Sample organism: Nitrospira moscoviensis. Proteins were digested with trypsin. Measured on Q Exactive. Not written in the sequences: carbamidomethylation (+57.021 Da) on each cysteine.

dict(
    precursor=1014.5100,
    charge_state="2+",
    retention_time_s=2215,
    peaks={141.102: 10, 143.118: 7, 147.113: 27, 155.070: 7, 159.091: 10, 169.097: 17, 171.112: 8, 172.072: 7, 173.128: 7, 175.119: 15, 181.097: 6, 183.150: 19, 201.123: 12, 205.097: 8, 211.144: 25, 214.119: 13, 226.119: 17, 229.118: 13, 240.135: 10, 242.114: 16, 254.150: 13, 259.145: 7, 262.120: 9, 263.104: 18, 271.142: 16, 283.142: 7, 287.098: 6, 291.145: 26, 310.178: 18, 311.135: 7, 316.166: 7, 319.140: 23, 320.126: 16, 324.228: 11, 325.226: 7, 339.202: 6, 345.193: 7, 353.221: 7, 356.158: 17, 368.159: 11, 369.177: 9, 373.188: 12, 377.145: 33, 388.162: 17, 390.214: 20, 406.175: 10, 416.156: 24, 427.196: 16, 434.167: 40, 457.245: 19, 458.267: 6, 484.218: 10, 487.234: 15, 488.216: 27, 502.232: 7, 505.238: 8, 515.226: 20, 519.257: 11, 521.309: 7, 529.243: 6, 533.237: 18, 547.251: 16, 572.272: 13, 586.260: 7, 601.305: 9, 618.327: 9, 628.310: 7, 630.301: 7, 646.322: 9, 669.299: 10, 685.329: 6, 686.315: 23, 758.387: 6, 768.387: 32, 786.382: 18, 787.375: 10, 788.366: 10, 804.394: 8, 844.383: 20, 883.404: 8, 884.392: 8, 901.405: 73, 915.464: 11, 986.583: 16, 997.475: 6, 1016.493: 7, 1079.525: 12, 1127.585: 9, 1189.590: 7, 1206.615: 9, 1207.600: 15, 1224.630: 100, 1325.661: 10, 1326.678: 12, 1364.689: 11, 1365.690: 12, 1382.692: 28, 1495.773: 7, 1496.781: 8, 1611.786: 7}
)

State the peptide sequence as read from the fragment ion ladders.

The neutral mass is 2027.005 Da for the 2+ precursor at m/z 1014.5100.

Starting from water plus a proton (19.018), the y series reads from the C-terminus:
y1 147.113: +128.095 = K
y2 310.178: +163.065 = Y
y3 457.245: +147.067 = F
y4 572.272: +115.027 = D
y5 686.315: +114.043 = N
y6 787.375: +101.060 = T
y7 844.383: +57.008 = G
y8 901.405: +57.022 = G
y10 1127.585: +226.180 = perhaps L/I + L/I
y11 1224.630: +97.045 = P
y12 1325.661: +101.031 = T
y13 1382.692: +57.031 = G
y14 1495.773: +113.081 = L/I
Mass difference, last y ion to MH+: 532.24 = residues left unassigned

We read the b series from the N-terminus, starting from a proton (1.007):
b? 214.119: +213.112 = a gap that could be G + R, or N + V
b? 271.142: +57.023 = G
b? 533.237: +262.095 = a gap that could be D + F, or M + M
b? 646.322: +113.085 = L/I
b? 804.394: +158.072 = a gap that could be A + S, or G + T

These singly charged ions give only part of the sequence: <213.112>G<262.095>LGTP<226.180>GGTNDFYK. I and L are not distinguished.

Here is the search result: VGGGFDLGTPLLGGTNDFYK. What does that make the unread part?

Gap 213.112 -> VGG (213.111)
Gap 262.095 -> FD (262.095)
Gap 226.180 -> LL (226.168)
Its calculated mass is 2027.000 Da, and the precursor gives 2027.005.

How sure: 99%
Fragment assignments: y1 (147.113), int(GGG) (172.072), b3 (214.119), int(GGF) (262.120), b4 (271.142), y2 (310.178), int(GGGF) (319.140), int(GFD) (320.126), int(PLL) (324.228), int(NDF) (377.145), y3 (457.245), a6 (505.238), b6-18 (515.226), b6 (533.237), y4 (572.272), a7 (618.327), b7-18 (628.310), b7 (646.322), y5-17 (669.299), b8-18 (685.329), y5 (686.315), b9-18 (786.382), y6 (787.375), b9 (804.394), y7 (844.383), y8-18 (883.404), y8-17 (884.392), y8 (901.405), y9-17 (997.475), y10 (1127.585), y11-18 (1206.615), y11-17 (1207.600), y11 (1224.630), y12 (1325.661), y13-18 (1364.689), y13-17 (1365.690), y13 (1382.692), y14 (1495.773), y14 isotope (1496.781)